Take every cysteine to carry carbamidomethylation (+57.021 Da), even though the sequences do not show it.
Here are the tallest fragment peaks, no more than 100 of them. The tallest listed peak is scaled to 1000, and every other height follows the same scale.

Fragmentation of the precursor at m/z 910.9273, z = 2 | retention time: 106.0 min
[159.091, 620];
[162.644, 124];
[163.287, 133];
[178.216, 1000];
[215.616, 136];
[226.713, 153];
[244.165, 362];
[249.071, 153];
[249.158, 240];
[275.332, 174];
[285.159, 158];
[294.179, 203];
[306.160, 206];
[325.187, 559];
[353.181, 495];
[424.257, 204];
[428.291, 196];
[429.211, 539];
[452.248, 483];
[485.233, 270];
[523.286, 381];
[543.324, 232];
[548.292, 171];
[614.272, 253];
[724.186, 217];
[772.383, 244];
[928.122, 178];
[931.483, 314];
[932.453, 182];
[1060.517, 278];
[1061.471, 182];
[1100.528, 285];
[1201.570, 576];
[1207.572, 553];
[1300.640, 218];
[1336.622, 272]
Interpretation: [-17.0265]-QPLYEFEDCLGGGKPK (prob. 90%)
Formula: C82H121N19O26S
Calculated monoisotopic mass: 1819.8451 Da
Precursor mass error: -2.8 ppm
Intensity explained: 25%
Cleavages seen: 6 of 15
Protein match: Ubiquitin-like modifier-activating enzyme ATG7 (ATG7, O95352)
Order not fixed by the main ion series: Q1-Y4, D8-L10, G11-K14, P15-K16
Assignments: 244.17 is y2; 294.18 is a3; 485.23 is b4; 543.32 is y6; 614.27 is b5; 931.48 is y9; 1060.52 is y10; 1207.57 is y11; 1336.62 is y12

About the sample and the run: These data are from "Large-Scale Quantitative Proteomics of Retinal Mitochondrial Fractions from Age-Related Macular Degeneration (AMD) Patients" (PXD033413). Organism of origin: Homo sapiens. Enzymatic digestion was performed using trypsin. Instrument: Orbitrap Fusion Lumos.